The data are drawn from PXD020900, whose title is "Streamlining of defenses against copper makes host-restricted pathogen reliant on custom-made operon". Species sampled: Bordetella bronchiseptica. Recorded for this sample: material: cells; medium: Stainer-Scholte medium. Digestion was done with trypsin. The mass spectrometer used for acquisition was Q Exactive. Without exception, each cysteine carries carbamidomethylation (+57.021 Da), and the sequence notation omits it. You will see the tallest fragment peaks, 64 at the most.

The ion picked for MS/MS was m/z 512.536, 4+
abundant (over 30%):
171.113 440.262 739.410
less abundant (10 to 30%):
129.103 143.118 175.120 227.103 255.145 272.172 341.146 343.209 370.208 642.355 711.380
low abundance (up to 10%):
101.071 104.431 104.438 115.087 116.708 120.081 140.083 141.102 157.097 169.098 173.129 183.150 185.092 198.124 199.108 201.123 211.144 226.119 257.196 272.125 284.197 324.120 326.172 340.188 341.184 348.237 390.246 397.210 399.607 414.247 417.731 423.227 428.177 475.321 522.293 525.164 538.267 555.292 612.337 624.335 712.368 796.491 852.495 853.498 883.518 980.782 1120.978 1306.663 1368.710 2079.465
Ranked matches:
#1 KKPLETVSPQDLGVDPAPR	99%
Formula: C90H151N25O29 | Explained intensity: 44% | Bonds covered: 10 of 18 | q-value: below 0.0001 | Observed mass: 2046.115 Da
Fragment matches: 175.120 [y1] | 272.172 [y2] | 343.209 [y3] | 440.262 [y4] | 555.292 [y5] | 711.380 [y7] | 257.196 [b2] | 129.103 [b2²⁺] | 796.491 [b7] | 883.518 [b8] | 612.337 [b11²⁺] | 255.145 [y2-NH3] | 538.267 [y5-NH3] | 272.125 [GVD internal] | 340.188 [PLE internal] | 341.146 [PQD internal] | 428.177 [SPQD internal] | 101.071 [imm(Q)]